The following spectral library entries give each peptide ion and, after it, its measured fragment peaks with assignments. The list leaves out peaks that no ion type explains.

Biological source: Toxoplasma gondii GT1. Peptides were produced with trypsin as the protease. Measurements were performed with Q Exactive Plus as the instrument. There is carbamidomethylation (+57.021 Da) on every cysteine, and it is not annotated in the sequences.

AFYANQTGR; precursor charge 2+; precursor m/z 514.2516
74.061(37) <imm. T>,
84.045(53) <imm. Q-17>,
87.056(34) <imm. N>,
101.071(45) <imm. Q>,
112.087(36) <imm. R-17>,
120.081(853) <imm. F>,
136.076(1000) <imm. Y>,
141.066(17) <int(TG-18)>,
158.092(44) <y1-17>,
159.077(15) <int(TG)>,
175.119(118) <y1>,
191.118(997) <a2>,
207.112(181) <int(YA-28)>,
219.112(423) <b2>,
232.139(68) <y2>,
235.108(122) <int(YA)>,
243.108(14) <int(NQ)>,
283.144(96) <int(FY-28)>,
311.138(47) <int(FY)>,
333.188(159) <y3>,
382.175(110) <b3>,
396.685(18) <y7-17^2>,
405.197(21) <y7^2>,
443.234(11) <y4-18>,
444.218(21) <y4-17>,
461.247(129) <y4>,
558.261(79) <y5-17>,
575.289(540) <y5>,
629.299(67) <y6-17>,
646.326(833) <y6>,
792.360(47) <y7-17>,
809.389(750) <y7>
Match confidence: 99%

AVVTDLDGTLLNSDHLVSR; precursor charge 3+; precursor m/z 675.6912
143.118(1000) <a2>,
171.113(787) <b2>,
173.128(103) <int(VT-28)>,
175.118(187) <y1>,
183.113(81) <int(VT-18)>,
197.127(47) <int(TL-18)>,
201.123(243) <int(VT)>,
215.138(55) <int(TL)>,
217.081(212) <int(TD)>,
228.135(54) <int(LN)>,
229.118(51) <int(DL)>,
262.150(269) <y2>,
270.181(187) <b3>,
298.139(57) <int(VTD-18)>,
316.151(97) <int(VTD)>,
341.218(55) <int(LLN)>,
361.220(214) <y3>,
387.187(52) <int(LDGT)>,
474.304(104) <y4>,
520.780(92) <y9^2>,
577.322(98) <y10^2>,
611.365(427) <y5>,
656.353(226) <y12^2>,
713.869(99) <y13^2>,
726.388(89) <y6>,
761.902(72) <y14-17^2>,
770.408(193) <y14^2>,
813.416(349) <y7>,
827.930(87) <y15^2>,
878.452(75) <y16^2>,
878.955(103) <y16^2 13C>,
910.439(75) <y8-17>,
927.462(769) <y8>,
1040.544(686) <y9>,
1153.628(330) <y10>,
1254.679(73) <y11>,
1311.698(88) <y12>,
1312.699(101) <y12 13C>,
1426.721(76) <y13>
Match confidence: 99%

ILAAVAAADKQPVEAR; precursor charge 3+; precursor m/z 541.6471
175.119(406) <y1>,
199.181(1000) <a2>,
214.120(77) <int(AAA)>,
227.175(599) <b2>,
242.149(448) <int(AAV)>,
246.156(459) <y2>,
256.166(116) <int(LAA)>,
298.212(95) <b3>,
313.188(149) <int(AAVA)>,
571.318(681) <y5>,
578.305(256) <y11^2>,
663.361(109) <y13^2>,
698.879(535) <y14^2>,
699.385(545) <y6>,
827.471(277) <y7>,
942.501(161) <y8>,
1013.547(312) <y9>,
1084.577(291) <y10>
Match confidence: 99%

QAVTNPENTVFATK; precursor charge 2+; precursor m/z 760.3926
120.081(57) <imm. F>,
129.102(182) <y1-18>,
130.086(50) <y1-17>,
147.112(145) <y1>,
171.111(24) <int(AV)>,
172.108(217) <a2>,
182.092(188) <b2-18>,
183.076(57) <b2-17>,
183.113(61) <int(VT-18)>,
198.087(32) <int(TN-18)>,
200.102(429) <b2>,
201.123(54) <int(VT)>,
216.097(128) <int(TN)>,
230.150(46) <y2-18>,
248.160(140) <y2>,
281.159(131) <b3-18>,
282.144(235) <b3-17>,
297.154(32) <int(VTN-18)>,
299.170(406) <b3>,
315.166(36) <int(VTN)>,
319.196(139) <y3>,
341.143(115) <int(NPE)>,
382.204(34) <b4-18>,
383.190(115) <b4-17>,
400.215(41) <b4>,
442.191(33) <int(TNPE)>,
466.264(235) <y4>,
494.757(53) <y9-18^2>,
496.248(107) <b5-18>,
497.237(45) <b5-17>,
503.763(234) <y9^2>,
514.258(44) <b5>,
541.259(35) <int(PENTV)>,
666.372(33) <y6>,
751.382(363) <prec-18^2>,
780.417(161) <y7>,
909.467(34) <y8>,
1006.517(1000) <y9>,
1120.559(220) <y10>,
1221.614(295) <y11>,
1320.654(113) <y12>
Match confidence: 99%